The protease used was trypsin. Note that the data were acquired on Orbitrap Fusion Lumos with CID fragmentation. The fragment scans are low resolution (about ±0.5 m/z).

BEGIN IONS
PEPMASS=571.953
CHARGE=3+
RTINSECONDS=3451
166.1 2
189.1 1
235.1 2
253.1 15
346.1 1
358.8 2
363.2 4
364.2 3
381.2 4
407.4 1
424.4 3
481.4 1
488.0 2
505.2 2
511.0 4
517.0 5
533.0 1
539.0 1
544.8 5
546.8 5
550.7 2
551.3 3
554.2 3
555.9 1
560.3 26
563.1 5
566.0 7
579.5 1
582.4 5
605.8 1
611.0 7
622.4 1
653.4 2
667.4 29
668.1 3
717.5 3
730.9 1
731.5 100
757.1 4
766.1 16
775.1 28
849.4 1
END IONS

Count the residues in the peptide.
Residue count: 14.

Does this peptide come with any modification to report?
Yes, report a TMT 6/10/11-plex tag on the N-terminus and oxidation on M14.

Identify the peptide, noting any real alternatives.
(+229.16)-VLHHMGGMAGLQSM(+15.99) (confidence 99%)

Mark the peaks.
731.5 [b12 2+], 667.4 [b11 2+], 775.1 [b13 2+], 766.1 [b13-H2O 2+], 253.1 [y2], 611.0 [b10 2+], 582.4 [b9 2+], 546.8 [b8 2+], 381.2 [y3], 363.2 [y3-H2O], 551.3 [y5], 358.8 [b4 2+]

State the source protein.
Signal recognition particle subunit SRP54 (SRP54, P61011), residues 470 to 483.

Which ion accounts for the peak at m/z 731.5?
m/z 731.5 is assigned as b12 2+, that is, the first 12 residues (VLHHMGGMAGLQ), charge 2+.

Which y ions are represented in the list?
y2, y3 and y5.

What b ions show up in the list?
b4, b8, b9, b10, b11, b12 and b13.